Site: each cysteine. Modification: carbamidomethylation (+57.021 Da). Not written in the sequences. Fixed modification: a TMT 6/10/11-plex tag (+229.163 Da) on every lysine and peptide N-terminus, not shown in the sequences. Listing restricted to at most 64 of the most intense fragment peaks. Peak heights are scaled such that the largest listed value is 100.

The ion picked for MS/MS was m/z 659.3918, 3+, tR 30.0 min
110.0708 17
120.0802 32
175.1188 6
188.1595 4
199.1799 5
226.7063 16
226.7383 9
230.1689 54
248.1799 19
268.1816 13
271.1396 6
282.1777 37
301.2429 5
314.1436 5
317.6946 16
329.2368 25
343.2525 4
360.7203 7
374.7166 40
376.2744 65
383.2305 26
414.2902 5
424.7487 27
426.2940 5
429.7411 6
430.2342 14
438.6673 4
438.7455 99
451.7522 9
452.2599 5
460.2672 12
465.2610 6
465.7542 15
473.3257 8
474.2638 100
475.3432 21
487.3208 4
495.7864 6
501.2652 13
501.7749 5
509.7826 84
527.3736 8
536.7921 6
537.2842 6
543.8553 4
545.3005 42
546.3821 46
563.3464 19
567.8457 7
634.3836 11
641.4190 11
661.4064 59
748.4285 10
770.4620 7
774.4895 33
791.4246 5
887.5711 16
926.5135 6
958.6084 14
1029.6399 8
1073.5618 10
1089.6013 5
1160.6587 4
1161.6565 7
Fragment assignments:
  376.2744 y1 +K
  475.3432 y2 +V
  546.3821 y3 +A
  661.4064 y4 +D
  774.4895 y5 +I
  887.5711 y6 +L
  958.6084 y7 +A
  1029.6399 y8 +A
  329.2368 b1 +V
  426.2940 b2 +P
  563.3464 b3 +H
  282.1777 b3^2
  634.3836 b4 +A
  317.6946 b4^2
  748.4285 b5 +N
  374.7166 b5^2
  438.7455 b6^2 +Q
  474.2638 b7^2 +A
  509.7826 b8^2 +A
  1089.6013 b9 +A
  545.3005 b9^2
  429.7411 b6-H2O^2
  430.2342 b6-NH3^2
  465.2610 b7-H2O^2
  465.7542 b7-NH3^2
  501.2652 b8-NH3^2
  536.7921 b9-NH3^2
  301.2429 a1
  271.1396 int QAA
  314.1436 int ANQ
  110.0708 H immonium
  230.1689 tag ion
  501.7749 b8-NH3^2 isotope
  537.2842 b9-NH3^2 isotope
Possible peptides: {"VPHANQAAALIDAVK": 0.99}
Explained intensity: 76%; Residues whose order the peaks leave open: none

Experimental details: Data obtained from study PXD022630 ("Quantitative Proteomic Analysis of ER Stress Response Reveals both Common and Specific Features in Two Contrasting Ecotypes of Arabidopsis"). Species sampled: Arabidopsis thaliana. Proteolysis was carried out with trypsin. Fragmentation was carried out by HCD, with Q Exactive as the instrument.